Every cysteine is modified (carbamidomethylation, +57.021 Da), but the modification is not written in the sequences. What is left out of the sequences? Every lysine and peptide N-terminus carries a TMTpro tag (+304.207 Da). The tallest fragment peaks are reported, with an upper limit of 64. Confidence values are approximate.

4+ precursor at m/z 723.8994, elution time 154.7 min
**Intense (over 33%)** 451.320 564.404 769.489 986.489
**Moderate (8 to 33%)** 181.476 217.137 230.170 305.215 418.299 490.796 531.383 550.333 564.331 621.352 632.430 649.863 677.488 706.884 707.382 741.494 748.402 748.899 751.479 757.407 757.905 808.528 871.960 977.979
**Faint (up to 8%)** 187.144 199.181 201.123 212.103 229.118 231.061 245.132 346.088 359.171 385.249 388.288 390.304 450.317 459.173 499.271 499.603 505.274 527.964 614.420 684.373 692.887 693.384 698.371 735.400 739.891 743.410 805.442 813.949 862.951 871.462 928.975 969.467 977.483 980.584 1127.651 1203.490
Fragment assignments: 201.123 int LD-CO; 212.103 int PN; 217.137 int IM-CO; 229.118 int LD; 231.061 int DN(+0.98); 245.132 int IM; 305.215 tag ion; 346.088 int DN(+0.98)D; 359.171 int PNF; 385.249 b4 2+; 390.304 a1; 418.299 b1; 451.320 y1; 459.173 int LDN(+0.98)D; 490.796 b6 2+; 531.383 b2; 564.331 b7 2+; 564.404 y2; 614.420 b3-H2O; 621.352 b8 2+; 632.430 b3; 649.863 b9 2+; 677.488 y3; 698.371 b10-NH3 2+; 706.884 b10 2+; 707.382 b10 2+ isotope; 741.494 a4; 748.402 b11-H2O 2+; 748.899 b11-NH3 2+; 751.479 b4-H2O; 757.407 b11 2+; 757.905 b11 2+ isotope; 769.489 b4; 805.442 b12-NH3 2+; 808.528 y4; 813.949 b12 2+; 862.951 b13-NH3 2+; 871.462 b13 2+; 871.960 b13 2+ isotope; 928.975 b14 2+; 977.483 b15-H2O 2+; 977.979 b15-NH3 2+; 980.584 b6; 986.489 b15 2+; 1127.651 b7
Best match: IITHPNFNGNTLDN(+0.98)DIMLIK
ID confidence: 95%
Formula: C117[13C]14H212N28[15N]4O38S
Precursor error: -0.9 ppm
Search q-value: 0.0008
Species: Sus scrofa
Observed mass: 2891.568 Da
Stretches of unproven order: P5-N6

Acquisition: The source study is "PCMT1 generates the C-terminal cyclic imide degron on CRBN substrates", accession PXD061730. The study covers Homo sapiens and Mus musculus. Enzyme: trypsin. Instrument: Orbitrap Eclipse (fragmentation by HCD).